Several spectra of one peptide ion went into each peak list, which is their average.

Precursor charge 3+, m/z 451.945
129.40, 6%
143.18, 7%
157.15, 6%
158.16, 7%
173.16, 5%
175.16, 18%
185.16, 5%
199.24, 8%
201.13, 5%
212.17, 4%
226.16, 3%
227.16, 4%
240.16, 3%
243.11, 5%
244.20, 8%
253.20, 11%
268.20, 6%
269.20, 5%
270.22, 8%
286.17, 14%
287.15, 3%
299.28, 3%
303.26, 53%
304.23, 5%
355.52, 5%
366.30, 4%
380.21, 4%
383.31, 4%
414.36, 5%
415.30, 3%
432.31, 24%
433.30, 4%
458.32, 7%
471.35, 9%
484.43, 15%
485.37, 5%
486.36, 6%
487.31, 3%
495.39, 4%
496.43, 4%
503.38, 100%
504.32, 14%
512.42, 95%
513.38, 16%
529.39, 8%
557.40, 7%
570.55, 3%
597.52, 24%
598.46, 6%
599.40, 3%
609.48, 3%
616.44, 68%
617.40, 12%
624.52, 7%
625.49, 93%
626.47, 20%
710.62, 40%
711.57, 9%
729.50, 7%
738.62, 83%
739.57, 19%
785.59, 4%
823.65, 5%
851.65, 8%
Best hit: LRLEILIAEQR
ID confidence: 99%
Modified residues: none; Elemental formula: C60H108N18O17; Intensity explained: 76%
Peak labels:
  157.15 y1-H2O
  158.16 y1-NH3
  175.16 y1
  253.20 b2-NH3
  270.22 b2
  286.17 y2-NH3
  303.26 y2
  366.30 b3-NH3
  383.31 b3
  432.31 y3
  433.30 y3 iso1
  484.43 a4
  495.39 b4-NH3
  503.38 y4
  504.32 y4 iso1
  512.42 b4
  513.38 b4 iso1
  597.52 a5
  616.44 y5
  617.40 y5 iso1
  625.49 b5
  626.47 b5 iso1
  729.50 y6
  738.62 b6
  739.57 b6 iso1
  851.65 b7

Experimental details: Taxon: Zea mays. Fragmentation was carried out by HCD. MS2 resolution: low (0.5 m/z tolerance).